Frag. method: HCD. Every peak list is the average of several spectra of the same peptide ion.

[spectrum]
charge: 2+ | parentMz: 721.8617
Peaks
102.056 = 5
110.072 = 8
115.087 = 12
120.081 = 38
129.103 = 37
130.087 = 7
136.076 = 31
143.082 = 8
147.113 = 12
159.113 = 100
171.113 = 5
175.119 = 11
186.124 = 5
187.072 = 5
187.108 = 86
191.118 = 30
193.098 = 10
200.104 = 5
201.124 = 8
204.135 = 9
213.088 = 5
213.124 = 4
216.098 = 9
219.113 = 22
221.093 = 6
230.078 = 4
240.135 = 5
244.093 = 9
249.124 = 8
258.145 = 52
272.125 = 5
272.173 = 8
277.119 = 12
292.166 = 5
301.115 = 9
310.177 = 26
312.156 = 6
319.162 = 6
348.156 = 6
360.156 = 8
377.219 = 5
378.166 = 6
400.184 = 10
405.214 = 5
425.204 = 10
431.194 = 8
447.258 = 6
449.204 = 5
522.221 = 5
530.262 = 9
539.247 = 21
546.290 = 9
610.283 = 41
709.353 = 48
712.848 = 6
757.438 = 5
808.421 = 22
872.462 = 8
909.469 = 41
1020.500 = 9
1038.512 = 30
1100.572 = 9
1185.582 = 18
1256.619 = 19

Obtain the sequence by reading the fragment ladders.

Charge 2+ and m/z 721.8617 put the neutral mass of the precursor at 1441.709 Da.

y ions, from the C-terminus, starting at water plus a proton (19.018):
y1 147.113: +128.095 = K
y2 310.177: +163.064 = Y
y3 425.204: +115.027 = D
y4 539.247: +114.043 = N
y5 610.283: +71.036 = A
y6 709.353: +99.070 = V
y7 808.421: +99.068 = V
y8 909.469: +101.048 = T
y9 1038.512: +129.043 = E
y10 1185.582: +147.070 = F
y11 1256.619: +71.037 = A
From the end of the y ladder to the whole peptide (MH+): 186.10 = a gap, perhaps W, or S + V

Start at 1.007 (a proton) and follow the b series from the N-terminus:
b2 187.108: +186.101 = a gap, perhaps S + V
b3 258.145: +71.037 = A
b4 405.214: +147.069 = F

These steps get as far as <gap 186.101>AFETVVANDYK, leaving the gaps open.

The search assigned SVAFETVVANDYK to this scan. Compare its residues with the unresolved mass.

SV accounts for the 186.101 gap (calc. 186.100).
The whole peptide comes to 1441.709 Da, against 1441.709 measured.

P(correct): 99%
Peak identities: 102.056 imm(E); 120.081 imm(F); 129.103 y1-H2O; 130.087 y1-NH3; 136.076 imm(Y); 147.113 y1; 159.113 a2; 171.113 int(VA); 187.108 b2; 191.118 int(AF-CO); 201.124 int(TV); 219.113 int(AF); 230.078 int(ND); 240.135 b3-H2O; 249.124 int(FE-CO); 258.145 b3; 277.119 int(FE); 292.166 y2-H2O; 301.115 int(AND); 310.177 y2; 348.156 int(AFE); 360.156 int(FET-H2O); 377.219 a4; 378.166 int(FET); 400.184 int(VAND); 405.214 b4; 425.204 y3; 449.204 int(AFET); 522.221 y4-NH3; 539.247 y4; 610.283 y5; 709.353 y6; 808.421 y7; 909.469 y8; 1020.500 y9-H2O; 1038.512 y9; 1185.582 y10; 1256.619 y11